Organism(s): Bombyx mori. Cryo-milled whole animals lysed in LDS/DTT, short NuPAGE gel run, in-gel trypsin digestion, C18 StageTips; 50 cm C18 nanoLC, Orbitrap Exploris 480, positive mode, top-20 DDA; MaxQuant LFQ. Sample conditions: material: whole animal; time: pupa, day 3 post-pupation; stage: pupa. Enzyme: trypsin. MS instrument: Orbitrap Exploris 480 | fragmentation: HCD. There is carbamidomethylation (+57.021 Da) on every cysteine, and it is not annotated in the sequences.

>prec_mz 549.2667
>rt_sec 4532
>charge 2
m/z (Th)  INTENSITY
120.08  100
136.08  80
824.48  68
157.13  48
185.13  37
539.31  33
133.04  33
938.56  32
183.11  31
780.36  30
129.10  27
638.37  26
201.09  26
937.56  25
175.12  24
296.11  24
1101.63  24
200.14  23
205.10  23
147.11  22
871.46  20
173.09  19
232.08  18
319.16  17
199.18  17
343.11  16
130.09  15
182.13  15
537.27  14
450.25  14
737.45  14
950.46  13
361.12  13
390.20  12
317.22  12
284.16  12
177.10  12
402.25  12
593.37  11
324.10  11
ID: FGLGADFAGDK
Estimated confidence: 0.99
Error: -0.1 ppm
Matched intensity: 28%
Bonds covered: 7 of 10
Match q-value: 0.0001
Protein's organism: Bombyx mori
What each peak is:
immonium F	120.08
y1-H2O	129.10
y1-NH3	130.09
y1	147.11
a2	177.10
b2	205.10
y3	319.16
y4	390.20
y5	537.27
y8	780.36
y10	950.46